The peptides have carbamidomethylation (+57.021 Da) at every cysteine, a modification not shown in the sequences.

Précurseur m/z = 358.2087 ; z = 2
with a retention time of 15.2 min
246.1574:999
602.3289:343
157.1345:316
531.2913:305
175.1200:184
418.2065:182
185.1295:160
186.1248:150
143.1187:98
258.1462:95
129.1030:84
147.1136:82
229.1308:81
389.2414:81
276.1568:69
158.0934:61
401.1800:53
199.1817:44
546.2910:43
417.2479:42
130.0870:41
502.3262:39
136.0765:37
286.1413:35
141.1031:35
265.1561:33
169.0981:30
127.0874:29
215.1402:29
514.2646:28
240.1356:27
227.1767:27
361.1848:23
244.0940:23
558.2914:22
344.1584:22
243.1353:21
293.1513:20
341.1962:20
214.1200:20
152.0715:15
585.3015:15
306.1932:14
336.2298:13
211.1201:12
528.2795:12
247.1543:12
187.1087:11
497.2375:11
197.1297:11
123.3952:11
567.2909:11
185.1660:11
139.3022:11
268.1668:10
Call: IAIGDAR (confidence 0.99)
Theoretical neutral mass: 714.4024 Da | Error: +0.6 ppm | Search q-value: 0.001 | Neutral mass: 714.403 Da
Peak identities:
175.1200  y1+ +R
246.1574  y2+ +A
361.1848  y3+ +D
418.2065  y4+ +G
531.2913  y5+ +I
602.3289  y6+ +A
185.1295  b2+ +IA
158.0934  y1-NH3+
229.1308  y2-NH3+
344.1584  y3-NH3+
401.1800  y4-NH3+
514.2646  y5-NH3+
585.3015  y6-NH3+
293.1513  y6-NH3++
157.1345  a2+
244.0940  int. GDA
286.1413  int. IGD

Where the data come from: organism=Candidatus Kuenenia stuttgartensis. Recorded for this sample: run type: fraction series; strain: CSTR1; material: cell extract; extract: size exclusion fraction F18 (0.5 mL); fraction: F18. Protease: trypsin. MS/MS on Orbitrap Fusion, fragmentation by HCD.